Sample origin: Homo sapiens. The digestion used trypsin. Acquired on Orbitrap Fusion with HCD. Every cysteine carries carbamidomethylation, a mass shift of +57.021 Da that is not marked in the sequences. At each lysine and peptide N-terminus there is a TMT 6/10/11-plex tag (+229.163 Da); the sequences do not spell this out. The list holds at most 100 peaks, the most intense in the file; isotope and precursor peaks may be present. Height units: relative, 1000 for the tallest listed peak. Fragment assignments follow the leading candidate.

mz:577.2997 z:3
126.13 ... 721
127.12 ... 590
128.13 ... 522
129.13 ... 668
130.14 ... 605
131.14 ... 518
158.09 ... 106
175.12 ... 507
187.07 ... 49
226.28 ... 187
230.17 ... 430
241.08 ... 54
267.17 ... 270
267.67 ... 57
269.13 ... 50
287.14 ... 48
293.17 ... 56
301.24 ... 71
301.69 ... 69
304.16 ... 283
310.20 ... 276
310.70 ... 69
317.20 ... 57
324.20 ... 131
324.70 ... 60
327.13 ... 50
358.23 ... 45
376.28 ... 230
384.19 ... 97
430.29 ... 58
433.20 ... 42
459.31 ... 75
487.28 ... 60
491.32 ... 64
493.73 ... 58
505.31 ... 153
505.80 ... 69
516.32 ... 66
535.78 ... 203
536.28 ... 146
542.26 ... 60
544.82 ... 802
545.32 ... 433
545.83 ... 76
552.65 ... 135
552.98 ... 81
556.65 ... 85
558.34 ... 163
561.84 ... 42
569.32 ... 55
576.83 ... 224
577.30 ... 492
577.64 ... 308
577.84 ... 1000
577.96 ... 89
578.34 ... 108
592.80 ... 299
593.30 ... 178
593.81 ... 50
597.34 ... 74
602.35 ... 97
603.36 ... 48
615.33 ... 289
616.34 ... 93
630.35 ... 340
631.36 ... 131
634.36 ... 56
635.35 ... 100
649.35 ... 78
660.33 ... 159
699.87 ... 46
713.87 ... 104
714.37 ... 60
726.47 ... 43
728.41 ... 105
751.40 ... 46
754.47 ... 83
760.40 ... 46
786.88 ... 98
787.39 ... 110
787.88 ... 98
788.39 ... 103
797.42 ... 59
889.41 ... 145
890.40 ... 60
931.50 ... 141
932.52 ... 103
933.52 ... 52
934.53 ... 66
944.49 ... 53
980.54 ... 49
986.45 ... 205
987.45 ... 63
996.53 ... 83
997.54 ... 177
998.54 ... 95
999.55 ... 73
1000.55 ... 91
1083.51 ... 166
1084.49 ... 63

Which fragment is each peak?
175.12,y1
304.16,y2
433.20,y3
660.33,y5
889.41,y8
986.45,y9
493.73,y9++
1083.51,y10
542.26,y10++
267.17,b2++
324.20,b3++
535.78,b8++
592.80,b9++
649.35,b10++
713.87,b11++
158.09,y1-NH3
287.14,y2-NH3
516.32,b2-NH3
630.35,b3-NH3
327.13,internal PGGD
230.17,tag ion
126.13,reporter
127.12,reporter
128.13,reporter
129.13,reporter
130.14,reporter
131.14,reporter
267.67,b2++ 13C
324.70,b3++ 13C
536.28,b8++ 13C
593.30,b9++ 13C
631.36,b3-NH3 13C
987.45,y9 13C

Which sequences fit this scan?
FRNPPGGDNLEER [almost certain, 99%]

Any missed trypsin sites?
1, after R2.

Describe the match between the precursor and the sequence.
m/z (calc) = 577.2988; error = +1.5 ppm.